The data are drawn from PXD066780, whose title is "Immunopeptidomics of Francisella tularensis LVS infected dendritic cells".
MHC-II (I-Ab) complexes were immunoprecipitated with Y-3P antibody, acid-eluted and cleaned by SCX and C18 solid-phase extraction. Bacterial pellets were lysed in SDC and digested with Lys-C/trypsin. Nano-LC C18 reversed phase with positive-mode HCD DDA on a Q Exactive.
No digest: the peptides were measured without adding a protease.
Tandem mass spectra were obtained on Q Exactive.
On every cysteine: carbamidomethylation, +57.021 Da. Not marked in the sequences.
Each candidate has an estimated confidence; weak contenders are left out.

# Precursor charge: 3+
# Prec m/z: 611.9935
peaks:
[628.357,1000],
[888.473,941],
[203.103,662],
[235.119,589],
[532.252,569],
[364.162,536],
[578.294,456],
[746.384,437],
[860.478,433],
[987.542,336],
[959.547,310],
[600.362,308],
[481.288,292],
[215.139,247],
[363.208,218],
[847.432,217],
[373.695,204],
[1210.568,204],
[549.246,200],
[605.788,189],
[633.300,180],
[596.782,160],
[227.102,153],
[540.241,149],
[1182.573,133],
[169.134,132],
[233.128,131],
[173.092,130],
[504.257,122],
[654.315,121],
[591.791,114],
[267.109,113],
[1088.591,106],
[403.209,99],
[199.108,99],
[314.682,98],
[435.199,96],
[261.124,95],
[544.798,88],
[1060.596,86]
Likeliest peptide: RPVQFPYVTPAPHEPV 99%
PTMs: none
Molecular formula: C87H128N22O22
Mass error: +0.7 ppm
Backbone bonds with an ion: 8 of 15
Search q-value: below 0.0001
Source protein: E3 ubiquitin-protein ligase MGRN1 (Mgrn1, Q9D074)
Residues: 66-81
Neutral mass: 1832.959 Da
Peak annotations: 628.36: b5; 888.47: b7; 235.12: internal PH; 532.25: internal PAPHE; 364.16: internal PHE; 578.29: y5; 746.38: y7; 860.48: a7; 987.54: b8; 959.55: a8; 600.36: a5; 481.29: b4; 215.14: y2; 363.21: b6(2+); 847.43: y8; 373.70: y7(2+); 227.10: internal EP; 233.13: internal PY-CO; 267.11: internal HE; 1088.59: b9; 403.21: internal PAPH; 199.11: internal TP; 314.68: b5(2+); 435.20: internal APHE; 261.12: internal PY; 544.80: b9(2+); 1060.60: a9